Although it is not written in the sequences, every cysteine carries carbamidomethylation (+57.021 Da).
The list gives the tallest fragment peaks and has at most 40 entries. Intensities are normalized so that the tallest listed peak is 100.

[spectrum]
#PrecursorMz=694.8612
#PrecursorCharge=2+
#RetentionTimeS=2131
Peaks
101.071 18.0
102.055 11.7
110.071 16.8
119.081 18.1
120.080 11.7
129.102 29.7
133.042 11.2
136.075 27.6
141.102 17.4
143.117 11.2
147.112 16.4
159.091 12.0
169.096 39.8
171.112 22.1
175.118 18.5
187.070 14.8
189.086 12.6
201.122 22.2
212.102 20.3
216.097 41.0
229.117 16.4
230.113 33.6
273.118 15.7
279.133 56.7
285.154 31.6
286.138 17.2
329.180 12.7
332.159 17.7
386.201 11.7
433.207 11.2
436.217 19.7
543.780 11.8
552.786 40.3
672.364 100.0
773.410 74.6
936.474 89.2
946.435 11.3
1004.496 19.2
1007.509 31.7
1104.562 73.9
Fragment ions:
immonium E 102.055
immonium Y 136.075
internal PA-CO 141.102
a2 143.117
internal PA 169.096
b2 171.112
y1 175.118
internal IS 201.122
internal NP 212.102
b3 285.154
internal PAY 332.159
internal PAYT 433.207
b5-NH3 436.217
y10-H2O 2+ 543.780
y10 2+ 552.786
y6 672.364
y7 773.410
y8 936.474
y9 1007.509
y10 1104.562
Ranking:
- LGNPAYTPEISAR (0.99)
Chemical formula: C61H97N17O20
Precursor mass error: -1.2 ppm
Share of listed intensity explained: 64%
Bonds covered: 7 of 12
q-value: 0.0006

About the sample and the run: Taxon: Actinia fragacea. SDT lysis with sonication (tissues homogenised), FASP with trypsin digestion, C18 desalting; nano-LC-MS/MS on PepMap C18 column, Q Exactive HF, positive mode, data-dependent top-15 acquisition. Experimental condition: extract: SDT buffer protein extract, trypsin digest. The protease used was trypsin. Measurements were performed with Q Exactive HF as the instrument.